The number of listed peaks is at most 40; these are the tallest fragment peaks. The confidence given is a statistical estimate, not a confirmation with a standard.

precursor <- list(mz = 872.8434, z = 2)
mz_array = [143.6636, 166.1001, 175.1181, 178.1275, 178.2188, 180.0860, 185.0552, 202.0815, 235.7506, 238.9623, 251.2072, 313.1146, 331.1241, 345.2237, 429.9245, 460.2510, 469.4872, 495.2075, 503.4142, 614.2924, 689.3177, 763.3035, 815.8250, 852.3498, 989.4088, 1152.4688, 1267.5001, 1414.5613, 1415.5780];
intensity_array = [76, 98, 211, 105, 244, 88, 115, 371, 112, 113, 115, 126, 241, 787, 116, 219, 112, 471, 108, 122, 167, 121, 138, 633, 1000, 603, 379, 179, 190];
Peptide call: NSEFDYHM[+31.9898]NDDLGR
How sure: 0.90
Not ruled out: none in contention
Modifications: dioxidation on M8
Elemental formula: C71H101N21O29S
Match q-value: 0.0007
From protein: 4Fe-4S ferredoxin, iron-sulfur binding domain protein (Fjoh_1635, A5FJF2)
Location: 904-917
Stretches of unproven order: N9-D10, L12-G13
Identified fragments:
- 175.1181: y1
- 185.0552: b2-17
- 202.0815: b2
- 313.1146: b3-18
- 331.1241: b3
- 345.2237: y3
- 460.2510: y4
- 495.2075: y8^2
- 689.3177: y6
- 763.3035: y12-18^2
- 815.8250: y13^2
- 852.3498: y7
- 989.4088: y8
- 1152.4688: y9
- 1267.5001: y10
- 1414.5613: y11

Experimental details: Origin (species): Flavobacterium johnsoniae UW101. Sample conditions: strain: UW101; extract: SDS-PAGE gel bands, trypsin digest. The sample was digested using trypsin. The instrument used was Orbitrap Fusion Lumos.